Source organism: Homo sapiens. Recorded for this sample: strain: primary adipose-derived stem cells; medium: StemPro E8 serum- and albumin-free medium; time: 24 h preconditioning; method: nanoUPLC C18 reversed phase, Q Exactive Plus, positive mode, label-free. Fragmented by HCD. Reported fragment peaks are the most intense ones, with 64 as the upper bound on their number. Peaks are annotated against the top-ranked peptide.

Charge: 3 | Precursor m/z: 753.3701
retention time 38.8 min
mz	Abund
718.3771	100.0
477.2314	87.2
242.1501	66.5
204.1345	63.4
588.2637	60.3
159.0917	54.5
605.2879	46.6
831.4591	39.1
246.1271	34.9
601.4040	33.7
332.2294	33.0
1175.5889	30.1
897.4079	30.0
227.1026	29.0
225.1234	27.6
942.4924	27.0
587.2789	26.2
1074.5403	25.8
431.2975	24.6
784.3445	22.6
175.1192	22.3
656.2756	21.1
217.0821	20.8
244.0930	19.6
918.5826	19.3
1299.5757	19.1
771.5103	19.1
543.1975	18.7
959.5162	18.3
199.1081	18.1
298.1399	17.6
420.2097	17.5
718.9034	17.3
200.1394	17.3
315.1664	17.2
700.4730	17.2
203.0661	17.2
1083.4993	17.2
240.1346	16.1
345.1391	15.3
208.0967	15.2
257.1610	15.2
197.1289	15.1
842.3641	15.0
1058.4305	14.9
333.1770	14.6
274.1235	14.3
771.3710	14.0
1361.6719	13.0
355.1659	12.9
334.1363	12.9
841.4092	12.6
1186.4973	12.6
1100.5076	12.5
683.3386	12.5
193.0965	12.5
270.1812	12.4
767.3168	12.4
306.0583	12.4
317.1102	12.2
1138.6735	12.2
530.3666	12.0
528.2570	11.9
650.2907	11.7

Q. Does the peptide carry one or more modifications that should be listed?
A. Yes, as follows: carbamidomethylation on C7.

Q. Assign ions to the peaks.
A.
204.1345 → y2
333.1770 → y3
420.2097 → y4
477.2314 → y5
605.2879 → y6
718.3771 → y7
831.4591 → y8
959.5162 → y9
1074.5403 → y10
1175.5889 → y11
1361.6719 → y12
242.1501 → b2
784.3445 → b7
1083.4993 → b9
1299.5757 → b11
650.2907 → b11(2+)
315.1664 → y3-H2O
587.2789 → y6-H2O
588.2637 → y6-NH3
942.4924 → y9-NH3
225.1234 → b2-NH3
767.3168 → b7-NH3
217.0821 → TD internal
244.0930 → DQ internal
246.1271 → C[Carbamidomethyl]L-CO internal
274.1235 → C[Carbamidomethyl]L internal
345.1391 → TDQ internal
159.0917 → imm. W

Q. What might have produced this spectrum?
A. LQSGTHC[Carbamidomethyl]LWTDQLLQGSEKG
Match probability: 0.99

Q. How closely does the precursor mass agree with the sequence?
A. We calculate m/z 753.3672, so the error is +3.9 ppm.

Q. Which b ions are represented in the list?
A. b2, b7, b9 and b11.

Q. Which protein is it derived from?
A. Metalloproteinase inhibitor 1 (TIMP1, P01033), residues 162 to 181.

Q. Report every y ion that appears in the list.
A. y2, y3, y4, y5, y6, y7, y8, y9, y10, y11 and y12.